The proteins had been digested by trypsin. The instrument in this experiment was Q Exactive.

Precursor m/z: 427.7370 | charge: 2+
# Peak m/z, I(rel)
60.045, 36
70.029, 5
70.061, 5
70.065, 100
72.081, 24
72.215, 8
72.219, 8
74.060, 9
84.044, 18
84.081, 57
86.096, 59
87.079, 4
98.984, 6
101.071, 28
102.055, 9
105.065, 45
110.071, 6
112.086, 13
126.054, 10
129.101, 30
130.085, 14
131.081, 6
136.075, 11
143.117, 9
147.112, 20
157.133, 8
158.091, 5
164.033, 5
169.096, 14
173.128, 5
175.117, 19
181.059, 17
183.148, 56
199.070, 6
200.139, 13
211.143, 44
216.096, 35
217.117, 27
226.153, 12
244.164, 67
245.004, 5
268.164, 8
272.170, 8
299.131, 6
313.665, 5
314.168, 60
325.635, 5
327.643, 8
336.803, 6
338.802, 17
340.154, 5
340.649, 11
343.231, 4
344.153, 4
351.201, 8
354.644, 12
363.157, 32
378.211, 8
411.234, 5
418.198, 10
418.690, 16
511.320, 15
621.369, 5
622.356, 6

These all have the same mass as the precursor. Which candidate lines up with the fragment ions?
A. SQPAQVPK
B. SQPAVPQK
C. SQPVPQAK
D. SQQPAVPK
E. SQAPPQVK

D, which is SQQPAVPK.

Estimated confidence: very strong
Fragment matches:
m/z 60.045: a(1)
m/z 70.065: imm P
m/z 72.081: imm V
m/z 84.044: imm Q-17
m/z 84.081: imm K-17
m/z 101.071: imm Q
m/z 129.101: y(1)-18
m/z 130.085: y(1)-17
m/z 147.112: y(1)
m/z 199.070: b(2)-17
m/z 216.096: b(2)
m/z 226.153: y(2)-18
m/z 244.164: y(2)
m/z 268.164: int. PAV
m/z 343.231: y(3)
m/z 344.153: b(3)
m/z 511.320: y(5)
m/z 622.356: y(6)-17